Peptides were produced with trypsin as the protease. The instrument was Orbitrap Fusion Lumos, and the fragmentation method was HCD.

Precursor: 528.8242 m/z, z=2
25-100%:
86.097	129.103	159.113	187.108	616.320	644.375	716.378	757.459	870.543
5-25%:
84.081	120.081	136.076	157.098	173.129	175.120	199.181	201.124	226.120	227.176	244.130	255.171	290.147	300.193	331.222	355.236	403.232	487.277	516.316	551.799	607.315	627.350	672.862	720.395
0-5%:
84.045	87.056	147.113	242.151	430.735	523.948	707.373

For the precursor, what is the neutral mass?
M = (m/z − 1.00728) × 2 = 1055.634 Da.

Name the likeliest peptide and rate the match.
{"SVILQILDR": "99%"}

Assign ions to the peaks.
84.045 immonium Q-NH3 | 86.097 immonium L/I | 159.113 a2+ | 175.120 y1+ | 187.108 b2+ | 199.181 int. IL-CO | 227.176 int. IL | 242.151 int. LQ | 290.147 y2+ | 300.193 b3+ | 355.236 int. ILQ | 403.232 y3+ | 516.316 y4+ | 627.350 y5-NH3+ | 644.375 y5+ | 757.459 y6+ | 870.543 y7+